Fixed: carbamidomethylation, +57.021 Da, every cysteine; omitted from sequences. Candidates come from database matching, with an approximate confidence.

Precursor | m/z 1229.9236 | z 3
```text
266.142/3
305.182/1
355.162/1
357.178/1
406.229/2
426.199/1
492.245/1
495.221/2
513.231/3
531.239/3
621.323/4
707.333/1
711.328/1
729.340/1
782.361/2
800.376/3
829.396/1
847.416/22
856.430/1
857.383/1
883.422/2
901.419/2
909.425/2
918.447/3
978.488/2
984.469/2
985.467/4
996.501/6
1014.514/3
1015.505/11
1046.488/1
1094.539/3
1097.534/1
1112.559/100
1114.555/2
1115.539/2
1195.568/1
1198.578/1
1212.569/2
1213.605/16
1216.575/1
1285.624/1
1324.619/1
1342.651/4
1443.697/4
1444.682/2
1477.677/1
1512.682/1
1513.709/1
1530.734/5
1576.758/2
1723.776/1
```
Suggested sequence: ASPTSSPTATITTSSADFFSSLSTETPPAPESQTTGK [secure]
Mods: none; Elemental formula: C157H247N39O63; Theoretical neutral mass: 3686.7323 Da; Mass error: +4.5 ppm; Bond coverage: 21 of 36; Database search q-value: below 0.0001; Source protein: Geranylgeranyl transferase type-2 subunit alpha (SMACR_02326, A0A8S8ZYE0); Location: 95-131; Protein's organism: Sordaria macrospora; Neutral mass: 3686.749 Da; Order not shown by the fragments: A1-T4, P7-T8, T13-D17, S20-L22, P30-E31, S32-Q33, T35-K37
Fragment ions: 305.182 y3, 357.178 b4, 406.229 y4, 426.199 b5-H2O, 492.245 int PPAPE, 513.231 b6-H2O, 531.239 b6, 621.323 y6, 711.328 b8-H2O, 729.340 b8, 782.361 b9-H2O, 800.376 b9, 829.396 y8-H2O, 847.416 y8, 883.422 b10-H2O, 901.419 b10, 909.425 y18^2, 918.447 y9, 996.501 b11-H2O, 1014.514 b11, 1015.505 y10, 1094.539 y11-H2O, 1097.534 b12-H2O, 1112.559 y11, 1115.539 b12, 1198.578 b13-H2O, 1213.605 y12, 1285.624 b14-H2O, 1324.619 y13-H2O, 1342.651 y13, 1443.697 y14, 1444.682 y28^2, 1513.709 y15-NH3, 1530.734 y15, 1576.758 b17, 1723.776 b18

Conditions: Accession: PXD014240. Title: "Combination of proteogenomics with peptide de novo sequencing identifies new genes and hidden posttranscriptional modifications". The biological material was derived from Sordaria macrospora. The sample: strain: R19027 (wild type); genotype: wild type; genome: PRJNA391581; material: mycelium; time: 7 days; medium: BMM liquid medium; method: trypsin digestion, pH 8. For digestion, trypsin was used.